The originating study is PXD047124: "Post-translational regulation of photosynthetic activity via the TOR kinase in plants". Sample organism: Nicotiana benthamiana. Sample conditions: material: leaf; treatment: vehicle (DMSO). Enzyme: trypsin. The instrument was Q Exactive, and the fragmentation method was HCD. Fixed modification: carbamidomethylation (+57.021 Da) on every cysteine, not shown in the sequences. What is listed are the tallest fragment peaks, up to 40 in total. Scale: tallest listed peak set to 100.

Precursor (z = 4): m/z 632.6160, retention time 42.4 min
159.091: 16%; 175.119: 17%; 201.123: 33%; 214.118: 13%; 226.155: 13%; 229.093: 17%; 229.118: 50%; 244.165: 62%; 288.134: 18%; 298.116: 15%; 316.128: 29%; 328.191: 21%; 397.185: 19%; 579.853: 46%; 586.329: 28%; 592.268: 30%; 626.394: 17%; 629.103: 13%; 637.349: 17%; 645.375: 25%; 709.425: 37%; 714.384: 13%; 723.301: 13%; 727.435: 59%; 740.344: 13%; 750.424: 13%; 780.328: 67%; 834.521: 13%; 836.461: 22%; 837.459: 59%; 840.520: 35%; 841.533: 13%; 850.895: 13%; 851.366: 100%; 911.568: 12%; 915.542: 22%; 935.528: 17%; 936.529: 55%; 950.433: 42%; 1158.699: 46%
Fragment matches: 214.118 [internal GGV]; 226.155 [y2-H2O]; 229.093 [internal NGG]; 244.165 [y2]; 579.853 [y10(2+)]; 626.394 [b6]; 645.375 [y11(2+)]; 709.425 [b7-H2O]; 727.435 [b7]; 834.521 [y7]; 840.520 [b8]; 1158.699 [y10]
Likeliest peptide: KLLGDVTIANGGVMPNIHNLLLPK 90%
PTMs: none
Molecular formula: C114H195N31O31S
Monoisotopic mass: 2526.4356 Da
Precursor mass error: -0.3 ppm
Backbone bonds with an ion: 7 of 23
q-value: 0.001
Precursor neutral mass: 2526.435 Da
Order taken from the database: K1-V6, A9-V13, P15-I17, H18-L22, P23-K24